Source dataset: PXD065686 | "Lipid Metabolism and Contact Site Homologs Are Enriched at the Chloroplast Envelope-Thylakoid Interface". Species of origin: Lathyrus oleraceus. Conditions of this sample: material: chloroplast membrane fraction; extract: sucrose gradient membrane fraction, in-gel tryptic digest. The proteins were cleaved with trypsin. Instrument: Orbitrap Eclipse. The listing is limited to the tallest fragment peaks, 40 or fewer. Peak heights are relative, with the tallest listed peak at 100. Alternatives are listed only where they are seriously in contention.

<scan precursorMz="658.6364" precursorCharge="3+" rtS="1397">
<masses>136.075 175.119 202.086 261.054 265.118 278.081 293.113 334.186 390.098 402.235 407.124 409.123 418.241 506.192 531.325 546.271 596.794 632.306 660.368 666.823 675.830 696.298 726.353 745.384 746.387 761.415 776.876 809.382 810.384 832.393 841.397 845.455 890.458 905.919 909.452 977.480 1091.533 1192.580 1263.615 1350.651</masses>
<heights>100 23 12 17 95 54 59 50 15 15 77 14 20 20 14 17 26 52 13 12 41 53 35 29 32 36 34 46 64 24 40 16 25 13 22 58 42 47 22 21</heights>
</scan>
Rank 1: YEETTSATNSETEIKDR, probability 99%
Modifications: none
Monoisotopic mass: 1972.8862 Da
Matched intensity: 54%
Marked peaks: 175.119 is y1, 418.241 is y3, 531.325 is y4, 660.368 is y5, 761.415 is y6, 890.458 is y7, 1091.533 is y9, 546.271 is y9²⁺, 1192.580 is y10, 596.794 is y10²⁺, 1263.615 is y11, 1350.651 is y12, 675.830 is y12²⁺, 726.353 is y13²⁺, 776.876 is y14²⁺, 841.397 is y15²⁺, 905.919 is y16²⁺, 293.113 is b2, 666.823 is y12-H2O²⁺, 832.393 is y15-H2O²⁺, 265.118 is a2, 136.075 is Imm-Y